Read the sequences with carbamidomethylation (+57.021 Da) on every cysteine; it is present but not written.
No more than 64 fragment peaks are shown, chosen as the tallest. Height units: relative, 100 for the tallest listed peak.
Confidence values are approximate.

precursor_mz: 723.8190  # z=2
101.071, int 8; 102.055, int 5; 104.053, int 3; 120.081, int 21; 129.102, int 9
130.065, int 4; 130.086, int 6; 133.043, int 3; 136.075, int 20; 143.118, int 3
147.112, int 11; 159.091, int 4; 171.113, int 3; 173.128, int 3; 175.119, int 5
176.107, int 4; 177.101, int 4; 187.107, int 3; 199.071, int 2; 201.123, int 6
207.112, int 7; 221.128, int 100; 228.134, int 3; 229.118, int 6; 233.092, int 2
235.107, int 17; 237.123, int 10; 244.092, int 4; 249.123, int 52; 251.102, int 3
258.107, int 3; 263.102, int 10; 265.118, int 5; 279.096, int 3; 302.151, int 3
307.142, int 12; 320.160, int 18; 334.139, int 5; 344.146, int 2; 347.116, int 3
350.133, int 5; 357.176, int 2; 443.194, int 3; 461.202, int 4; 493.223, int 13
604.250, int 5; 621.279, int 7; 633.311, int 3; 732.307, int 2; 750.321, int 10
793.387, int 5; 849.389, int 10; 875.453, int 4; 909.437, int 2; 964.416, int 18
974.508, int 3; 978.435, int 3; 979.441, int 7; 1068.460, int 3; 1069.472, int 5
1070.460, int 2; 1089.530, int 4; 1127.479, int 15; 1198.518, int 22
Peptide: TFAYDVEQWCK (0.99)
Molecular formula: C66H91N15O20S
Mass error: -3.5 ppm
From protein: Probable ATP-dependent RNA helicase DDX52 (DDX52, Q9Y2R4)
Position in protein: 355-365
Protein's organism: Homo sapiens
Precursor neutral mass: 1445.623 Da
Order not fixed by the main ion series: T1-F2
Ions assigned: {"147.11": "y1", "307.14": "y2", "493.22": "y3", "621.28": "y4", "750.32": "y5", "849.39": "y6", "964.42": "y7", "1127.48": "y8", "1198.52": "y9", "249.12": "b2", "320.16": "b3", "129.10": "y1-H2O", "130.09": "y1-NH3", "604.25": "y4-NH3", "732.31": "y5-H2O", "302.15": "b3-H2O", "221.13": "a2", "201.12": "int VE-CO", "207.11": "int AY-CO", "229.12": "int VE", "235.11": "int AY", "251.10": "int YD-CO", "258.11": "int EQ", "279.10": "int YD", "344.15": "int DVE", "347.12": "int WC", "350.13": "int AYD", "357.18": "int VEQ", "101.07": "immonium Q", "102.06": "immonium E", "120.08": "immonium F", "133.04": "immonium C(cam)", "136.08": "immonium Y", "159.09": "immonium W"}

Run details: Source organism: Homo sapiens. Conditions of this sample: strain: K562; treatment: none (nuclear proteome); extract: nuclear extract, FASP digest; method: label-free, SAX fractionation; fraction: SAX pH 3. Fragmentation technique: HCD.